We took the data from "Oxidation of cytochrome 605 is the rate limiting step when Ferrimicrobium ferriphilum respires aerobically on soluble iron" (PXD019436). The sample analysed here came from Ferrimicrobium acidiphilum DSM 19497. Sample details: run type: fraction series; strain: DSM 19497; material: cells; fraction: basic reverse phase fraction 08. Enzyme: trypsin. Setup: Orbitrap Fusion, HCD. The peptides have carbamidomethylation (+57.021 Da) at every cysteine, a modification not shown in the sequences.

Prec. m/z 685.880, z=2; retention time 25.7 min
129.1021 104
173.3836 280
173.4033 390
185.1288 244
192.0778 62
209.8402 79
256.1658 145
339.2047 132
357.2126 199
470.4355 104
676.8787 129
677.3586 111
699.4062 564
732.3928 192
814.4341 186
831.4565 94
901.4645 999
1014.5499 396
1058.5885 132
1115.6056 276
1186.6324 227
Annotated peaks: 129.1021 -> y1-H2O | 185.1288 -> b2 | 256.1658 -> b3 | 339.2047 -> b4-H2O | 357.2126 -> b4 | 676.8787 -> precursor-H2O(2+) | 699.4062 -> y7 | 814.4341 -> y8 | 901.4645 -> y9 | 1014.5499 -> y10 | 1115.6056 -> y11 | 1186.6324 -> y12
Interpretation: IAATLSDPTSPVAK (90%)
Modified residues: none; Monoisotopic mass: 1369.7453 Da; Share of listed intensity explained: 71%; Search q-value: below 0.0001; Species: Ferrimicrobium acidiphilum; Neutral mass: 1369.745 Da; Residues the ladder does not order: I1-A2, P8-K14